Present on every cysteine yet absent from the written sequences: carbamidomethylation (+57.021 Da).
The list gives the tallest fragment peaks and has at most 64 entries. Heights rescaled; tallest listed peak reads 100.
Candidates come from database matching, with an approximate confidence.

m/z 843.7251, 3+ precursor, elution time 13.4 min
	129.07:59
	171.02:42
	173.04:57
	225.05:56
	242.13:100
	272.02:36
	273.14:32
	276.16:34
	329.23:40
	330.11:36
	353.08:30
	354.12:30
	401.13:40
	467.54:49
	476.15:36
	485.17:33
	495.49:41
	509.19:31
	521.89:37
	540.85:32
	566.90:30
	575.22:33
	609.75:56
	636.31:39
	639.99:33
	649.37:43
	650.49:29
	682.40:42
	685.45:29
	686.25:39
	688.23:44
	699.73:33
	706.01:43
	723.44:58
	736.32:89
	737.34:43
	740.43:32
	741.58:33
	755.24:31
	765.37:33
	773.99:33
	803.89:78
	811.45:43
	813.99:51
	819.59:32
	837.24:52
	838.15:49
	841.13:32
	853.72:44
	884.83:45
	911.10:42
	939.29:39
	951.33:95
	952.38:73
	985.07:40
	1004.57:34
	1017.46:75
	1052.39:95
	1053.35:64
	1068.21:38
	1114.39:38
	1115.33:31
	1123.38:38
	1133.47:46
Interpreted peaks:
276.16: y2
649.37: y6
736.32: y7
837.24: y8
951.33: y9
1052.39: y10
1123.38: y11
699.73: y14^2
242.13: b2
329.23: b3
1017.46: b10
609.75: b12^2
685.45: b7-H2O
737.34: y7 13C
952.38: y9 13C
1053.35: y10 13C
Candidate peptides: {"LQSSESASNINSSTATNTSSANTTR": "very likely, 90%"}
Mods: none
Explained intensity: 33%
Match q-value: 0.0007
Observed mass: 2528.153 Da
Order not fixed by the main ion series: L1-Q2, S4-I10, S13-T14, S20-T23, T24-R25

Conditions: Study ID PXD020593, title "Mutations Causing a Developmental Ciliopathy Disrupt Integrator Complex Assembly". Species listed for the study: Drosophila melanogaster and Homo sapiens. Sample details: strain: S2. Digestion protease: trypsin. Mass spectrometer: Orbitrap Fusion. Low-resolution MS/MS; allow 0.5 m/z on fragment masses.